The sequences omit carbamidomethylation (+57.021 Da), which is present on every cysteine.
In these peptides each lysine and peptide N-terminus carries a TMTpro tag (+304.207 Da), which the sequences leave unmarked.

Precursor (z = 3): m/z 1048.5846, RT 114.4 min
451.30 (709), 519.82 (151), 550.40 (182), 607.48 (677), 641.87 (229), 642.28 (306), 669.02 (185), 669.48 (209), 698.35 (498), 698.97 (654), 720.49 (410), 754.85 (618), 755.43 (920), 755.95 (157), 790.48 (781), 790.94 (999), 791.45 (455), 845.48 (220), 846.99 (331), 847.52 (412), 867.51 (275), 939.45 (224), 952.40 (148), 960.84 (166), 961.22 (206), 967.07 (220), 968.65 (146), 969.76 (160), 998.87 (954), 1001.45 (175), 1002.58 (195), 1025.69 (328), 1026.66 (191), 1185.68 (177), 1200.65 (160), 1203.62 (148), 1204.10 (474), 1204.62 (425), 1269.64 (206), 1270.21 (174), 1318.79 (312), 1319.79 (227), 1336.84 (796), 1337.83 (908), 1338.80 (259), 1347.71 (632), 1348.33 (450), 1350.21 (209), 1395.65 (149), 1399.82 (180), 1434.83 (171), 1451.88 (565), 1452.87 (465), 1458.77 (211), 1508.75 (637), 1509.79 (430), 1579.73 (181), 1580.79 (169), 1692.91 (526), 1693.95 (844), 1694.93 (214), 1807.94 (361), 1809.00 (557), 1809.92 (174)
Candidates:
#1 DVADAYVDELIALDPITGTFLGVK, probability 99%
Chemical formula: C132[13C]14H233N27[15N]4O44; Monoisotopic mass: 3142.7299 Da; Mass error: +0.7 ppm; Share of listed intensity explained: 43%; Backbone bonds with an ion: 15 of 23; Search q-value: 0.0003; From protein: Uncharacterized protein (KY5_0425, A0A291Q1P0); Location: 17-40; Protein's organism: Streptomyces formicae; Precursor neutral mass: 3142.732 Da
Peak assignments:
451.30 709 y1
519.82 151 b7^2
550.40 182 y2
607.48 677 y3
641.87 229 b9^2
642.28 306 n/a
669.02 185 y10^2
669.48 209 n/a
698.35 498 n/a
698.97 654 n/a
720.49 410 y4
754.85 618 n/a
755.43 920 n/a
755.95 157 n/a
790.48 781 b12^2
790.94 999 n/a
791.45 455 n/a
845.48 220 n/a
846.99 331 b13^2
847.52 412 n/a
867.51 275 y5
939.45 224 b6
952.40 148 n/a
960.84 166 n/a
961.22 206 n/a
967.07 220 n/a
968.65 146 y6
969.76 160 n/a
998.87 954 n/a
1001.45 175 n/a
1002.58 195 n/a
1025.69 328 y7
1026.66 191 y7 isotope
1185.68 177 n/a
1200.65 160 n/a
1203.62 148 b20-18^2
1204.10 474 n/a
1204.62 425 n/a
1269.64 206 b21^2
1270.21 174 n/a
1318.79 312 n/a
1319.79 227 n/a
1336.84 796 y10
1337.83 908 n/a
1338.80 259 n/a
1347.71 632 b23^2
1348.33 450 n/a
1350.21 209 n/a
1395.65 149 b10
1399.82 180 n/a
1434.83 171 y11-17
1451.88 565 y11
1452.87 465 y11 isotope
1458.77 211 n/a
1508.75 637 b11
1509.79 430 b11 isotope
1579.73 181 b12
1580.79 169 b12 isotope
1692.91 526 b13
1693.95 844 n/a
1694.93 214 n/a
1807.94 361 b14
1809.00 557 n/a
1809.92 174 n/a

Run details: The material is from Streptomyces formicae. Conditions of this sample: material: whole-cell biomass; medium: SFM agar; time: 5 days growth. Cleaved with trypsin. For these measurements the instrument was Orbitrap Eclipse and fragmentation was done by CID. Expect fragment mass errors of up to 0.5 m/z.